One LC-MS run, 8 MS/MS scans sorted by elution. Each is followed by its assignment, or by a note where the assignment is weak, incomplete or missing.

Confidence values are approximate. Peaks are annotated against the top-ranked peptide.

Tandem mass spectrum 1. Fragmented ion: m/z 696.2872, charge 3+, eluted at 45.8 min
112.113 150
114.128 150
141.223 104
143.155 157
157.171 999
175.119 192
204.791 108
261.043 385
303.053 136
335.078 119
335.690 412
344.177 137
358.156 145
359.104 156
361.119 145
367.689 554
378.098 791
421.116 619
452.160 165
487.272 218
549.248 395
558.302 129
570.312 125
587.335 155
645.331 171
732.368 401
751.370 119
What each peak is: -
Best candidate: unidentified

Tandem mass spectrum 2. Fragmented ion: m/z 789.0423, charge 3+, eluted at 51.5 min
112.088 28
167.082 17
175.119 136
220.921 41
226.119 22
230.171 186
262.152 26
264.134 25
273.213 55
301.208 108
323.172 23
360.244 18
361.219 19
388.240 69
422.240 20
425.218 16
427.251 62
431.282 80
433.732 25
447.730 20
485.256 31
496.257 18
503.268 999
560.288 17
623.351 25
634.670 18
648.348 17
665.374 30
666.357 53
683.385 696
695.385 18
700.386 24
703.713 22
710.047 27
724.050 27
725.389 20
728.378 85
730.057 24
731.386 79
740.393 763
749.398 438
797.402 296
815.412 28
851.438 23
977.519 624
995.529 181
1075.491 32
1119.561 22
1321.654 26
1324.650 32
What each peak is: -
Best candidate: no confident match

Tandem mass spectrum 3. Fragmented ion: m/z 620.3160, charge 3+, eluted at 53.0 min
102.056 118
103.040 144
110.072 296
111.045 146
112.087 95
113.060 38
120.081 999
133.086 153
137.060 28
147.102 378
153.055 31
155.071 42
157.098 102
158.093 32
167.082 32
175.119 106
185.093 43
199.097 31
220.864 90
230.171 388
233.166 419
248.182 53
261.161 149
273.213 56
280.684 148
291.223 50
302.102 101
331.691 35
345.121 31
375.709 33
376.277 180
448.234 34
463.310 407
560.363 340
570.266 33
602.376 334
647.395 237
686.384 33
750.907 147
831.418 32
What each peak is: -
Best candidate: none found

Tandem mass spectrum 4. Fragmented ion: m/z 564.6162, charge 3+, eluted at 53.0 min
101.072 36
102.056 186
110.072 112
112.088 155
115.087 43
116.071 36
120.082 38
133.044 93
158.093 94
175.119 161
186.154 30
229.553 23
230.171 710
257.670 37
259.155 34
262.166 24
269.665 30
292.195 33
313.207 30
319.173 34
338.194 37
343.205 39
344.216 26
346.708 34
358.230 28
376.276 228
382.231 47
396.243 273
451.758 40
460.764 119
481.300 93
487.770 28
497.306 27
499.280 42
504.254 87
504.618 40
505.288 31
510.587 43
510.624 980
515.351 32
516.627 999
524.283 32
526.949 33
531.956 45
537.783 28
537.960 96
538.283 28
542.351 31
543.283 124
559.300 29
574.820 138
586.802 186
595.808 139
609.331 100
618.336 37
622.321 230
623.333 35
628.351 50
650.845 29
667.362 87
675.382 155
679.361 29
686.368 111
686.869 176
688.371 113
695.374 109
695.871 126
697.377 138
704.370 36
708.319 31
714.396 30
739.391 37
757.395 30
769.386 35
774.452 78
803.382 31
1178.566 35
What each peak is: 102.056 is Imm-E, 112.088 is Imm-R-17, 133.044 is Imm-C(cam), 230.171 is cleaved tag, 338.194 is y3-17^2, 346.708 is y3^2, 376.276 is y1, 396.243 is y4^2, 451.758 is y5-18^2, 460.764 is y5^2, 515.351 is y2-17, 531.956 is parent-98^3, 543.283 is parent-64^3, 574.820 is y7^2, 609.331 is y8-98^2, 675.382 is y3-17, 708.319 is b4-64, 774.452 is y4-17, 803.382 is b5-98
Best candidate: [+229.1629]-M[+15.9949]S[+79.9663]VEEVC[+57.0215]RK[+229.1629]
Match confidence: fairly high
Theoretical neutral mass: 1690.8189 Da
Mass error: +4.6 ppm
Matched intensity: 33%

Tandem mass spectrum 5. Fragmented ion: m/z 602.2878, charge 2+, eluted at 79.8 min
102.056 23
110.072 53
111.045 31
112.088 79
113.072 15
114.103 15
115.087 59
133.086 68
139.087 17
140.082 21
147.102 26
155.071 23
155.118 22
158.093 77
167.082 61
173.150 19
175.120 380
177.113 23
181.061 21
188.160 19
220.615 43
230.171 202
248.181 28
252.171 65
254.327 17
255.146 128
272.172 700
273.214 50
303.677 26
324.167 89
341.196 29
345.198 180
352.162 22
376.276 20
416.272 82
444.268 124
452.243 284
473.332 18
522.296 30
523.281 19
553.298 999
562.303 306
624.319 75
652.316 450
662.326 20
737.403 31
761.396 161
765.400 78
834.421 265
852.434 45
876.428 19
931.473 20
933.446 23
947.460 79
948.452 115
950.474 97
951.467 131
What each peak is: 112.088 is Imm-R-17, 158.093 is y1-17, 175.120 is y1, 230.171 is cleaved tag, 255.146 is y2-17, 272.172 is y2, 341.196 is y3-98, 553.298 is parent-98^2, 624.319 is a4, 652.316 is b4, 737.403 is a5, 765.400 is b5, 834.421 is b6-98, 931.473 is b7-98
Best candidate: [+229.1629]-SM[+15.9949]TSLS[+79.9663]PR
Match confidence: low

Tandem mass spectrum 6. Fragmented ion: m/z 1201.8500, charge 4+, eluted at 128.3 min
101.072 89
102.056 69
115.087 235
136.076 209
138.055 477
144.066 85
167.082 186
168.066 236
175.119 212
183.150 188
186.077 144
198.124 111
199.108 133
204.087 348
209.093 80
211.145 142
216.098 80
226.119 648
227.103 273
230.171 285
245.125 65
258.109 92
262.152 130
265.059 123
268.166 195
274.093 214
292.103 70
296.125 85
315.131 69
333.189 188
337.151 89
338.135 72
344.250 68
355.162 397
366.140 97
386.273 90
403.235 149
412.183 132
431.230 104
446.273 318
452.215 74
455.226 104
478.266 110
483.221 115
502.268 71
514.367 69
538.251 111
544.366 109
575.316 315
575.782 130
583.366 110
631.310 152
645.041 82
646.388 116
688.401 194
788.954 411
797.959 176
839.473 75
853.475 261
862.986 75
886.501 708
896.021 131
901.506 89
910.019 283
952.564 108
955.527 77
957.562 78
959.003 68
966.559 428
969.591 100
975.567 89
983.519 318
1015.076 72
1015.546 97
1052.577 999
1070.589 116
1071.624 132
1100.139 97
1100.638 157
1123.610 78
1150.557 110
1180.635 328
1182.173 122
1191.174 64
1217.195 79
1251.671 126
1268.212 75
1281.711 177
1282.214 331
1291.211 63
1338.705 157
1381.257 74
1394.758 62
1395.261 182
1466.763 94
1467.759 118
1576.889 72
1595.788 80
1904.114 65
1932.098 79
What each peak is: -
Best candidate: not identified

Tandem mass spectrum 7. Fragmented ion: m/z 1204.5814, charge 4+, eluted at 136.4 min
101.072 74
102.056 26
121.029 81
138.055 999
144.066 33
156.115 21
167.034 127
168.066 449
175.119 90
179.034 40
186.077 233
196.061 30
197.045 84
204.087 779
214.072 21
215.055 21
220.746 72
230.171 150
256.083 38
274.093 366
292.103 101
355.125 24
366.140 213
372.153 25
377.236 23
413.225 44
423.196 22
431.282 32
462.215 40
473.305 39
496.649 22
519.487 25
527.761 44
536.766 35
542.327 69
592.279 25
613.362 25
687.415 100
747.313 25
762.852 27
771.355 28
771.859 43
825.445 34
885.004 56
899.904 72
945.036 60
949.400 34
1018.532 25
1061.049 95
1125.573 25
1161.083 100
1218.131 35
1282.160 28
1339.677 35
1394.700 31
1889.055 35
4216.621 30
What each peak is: -
Best candidate: unidentified

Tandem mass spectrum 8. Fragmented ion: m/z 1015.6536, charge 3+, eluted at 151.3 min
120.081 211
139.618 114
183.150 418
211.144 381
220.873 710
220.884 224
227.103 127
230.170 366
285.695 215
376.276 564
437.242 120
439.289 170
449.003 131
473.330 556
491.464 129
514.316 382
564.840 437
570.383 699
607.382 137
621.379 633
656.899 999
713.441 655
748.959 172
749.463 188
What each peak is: -
Best candidate: unidentified

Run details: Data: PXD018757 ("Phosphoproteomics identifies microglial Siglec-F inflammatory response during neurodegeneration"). Organism: Mus musculus. The sample: method: TMT labelled, phosphopeptide enrichment, LC-MS/MS. Proteolysis: trypsin. The technique used to fragment the peptides was HCD.